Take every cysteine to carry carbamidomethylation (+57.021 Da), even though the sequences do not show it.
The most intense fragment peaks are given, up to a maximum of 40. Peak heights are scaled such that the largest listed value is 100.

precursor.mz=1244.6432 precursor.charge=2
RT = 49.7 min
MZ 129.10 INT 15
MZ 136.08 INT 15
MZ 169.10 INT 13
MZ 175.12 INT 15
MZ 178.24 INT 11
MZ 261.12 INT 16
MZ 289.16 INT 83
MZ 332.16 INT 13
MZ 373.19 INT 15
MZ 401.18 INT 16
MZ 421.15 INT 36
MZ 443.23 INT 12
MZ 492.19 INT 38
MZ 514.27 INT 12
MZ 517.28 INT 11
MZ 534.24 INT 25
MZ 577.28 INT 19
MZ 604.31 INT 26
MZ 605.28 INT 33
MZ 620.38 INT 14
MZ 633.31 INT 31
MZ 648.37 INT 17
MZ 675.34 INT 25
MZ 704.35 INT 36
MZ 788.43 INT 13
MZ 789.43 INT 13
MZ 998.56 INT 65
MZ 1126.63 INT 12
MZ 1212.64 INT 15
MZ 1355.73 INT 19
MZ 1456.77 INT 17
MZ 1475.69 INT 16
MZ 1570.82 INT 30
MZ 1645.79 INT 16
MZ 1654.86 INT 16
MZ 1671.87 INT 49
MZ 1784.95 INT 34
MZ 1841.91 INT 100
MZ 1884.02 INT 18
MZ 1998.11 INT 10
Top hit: APYCIVITNTTQQPILASLDNR
Reliability: very high
PTMs: only the fixed ones; Theoretical neutral mass: 2487.2792 Da; Precursor mass error: -2.9 ppm; Backbone bonds with an ion: 17 of 21; Measured neutral mass: 2487.272 Da
Explained peaks:
mz,ion
175.12,y1
289.16,y2
517.28,y4
604.31,y5
675.34,y6
788.43,y7
998.56,y9
1126.63,y10
1355.73,y12
1456.77,y13
1570.82,y14
1671.87,y15
1784.95,y16
1884.02,y17
169.10,b2
332.16,b3
492.19,b4
605.28,b5
704.35,b6
577.28,a5
261.12,PY internal
373.19,CIV internal
421.15,PYC internal
534.24,PYCI internal
633.31,PYCIV internal
136.08,Imm-Y

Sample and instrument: Sample: Prevotella intermedia ATCC 25611 = DSM 20706. Sample conditions: strain: ATCC 25611; medium: brain-heart infusion and tryptic soy broth with hemin, vitamin K and cysteine; time: 24 h growth. The peptides result from digestion with trypsin. The measurements were made on Orbitrap Fusion Lumos.